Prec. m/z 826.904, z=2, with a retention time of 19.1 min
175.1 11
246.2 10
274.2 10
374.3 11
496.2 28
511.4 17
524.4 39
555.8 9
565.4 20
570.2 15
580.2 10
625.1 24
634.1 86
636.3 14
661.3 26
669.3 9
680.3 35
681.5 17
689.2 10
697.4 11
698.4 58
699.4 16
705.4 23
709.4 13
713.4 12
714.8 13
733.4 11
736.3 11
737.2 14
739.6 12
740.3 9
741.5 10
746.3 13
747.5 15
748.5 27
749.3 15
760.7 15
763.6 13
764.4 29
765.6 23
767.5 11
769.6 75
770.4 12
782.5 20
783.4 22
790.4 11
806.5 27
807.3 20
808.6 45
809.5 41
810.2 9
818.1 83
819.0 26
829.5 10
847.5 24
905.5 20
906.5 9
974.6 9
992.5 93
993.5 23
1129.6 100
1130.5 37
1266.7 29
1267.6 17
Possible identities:
* DGTIHHSVTGHHGAAR: 0.99
Elemental formula: C68H105N27O22
Calculated monoisotopic mass: 1651.7927 Da
Share of listed intensity explained: 57%
Cleavages seen: 12 of 15
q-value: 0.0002
Precursor neutral mass: 1651.793 Da
Order not fixed by the main ion series: G2-T3, G10-H11, G13-A14
Assignments: 175.1 [y(1)], 246.2 [y(2)], 374.3 [y(4)], 511.4 [y(5)], 705.4 [y(7)], 806.5 [y(8)], 905.5 [y(9)], 992.5 [y(10)], 1129.6 [y(11)], 565.4 [y(11)^2], 1266.7 [y(12)], 634.1 [y(12)^2], 769.6 [y(15)^2], 274.2 [b(3)], 524.4 [b(5)], 661.3 [b(6)], 748.5 [b(7)], 847.5 [b(8)], 974.6 [y(10)-18], 829.5 [b(8)-18], 496.2 [a(5)], 818.1 [parent-18^2], 749.3 [b(7)+i], 906.5 [y(9)+i], 993.5 [y(10)+i], 1130.5 [y(11)+i], 1267.6 [y(12)+i]

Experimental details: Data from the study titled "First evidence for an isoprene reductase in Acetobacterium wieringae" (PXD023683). Recorded for this sample: organism: enrichment culture (Acetobacterium wieringae and Comamonas sp.); material: cells; medium: H2/bicarbonate minimal medium; treatment: no isoprene; time: 10 days. Protease used: trypsin. The spectra come from Orbitrap Fusion Lumos, and fragmentation was by HCD. The fragment scans are low resolution (about ±0.5 m/z).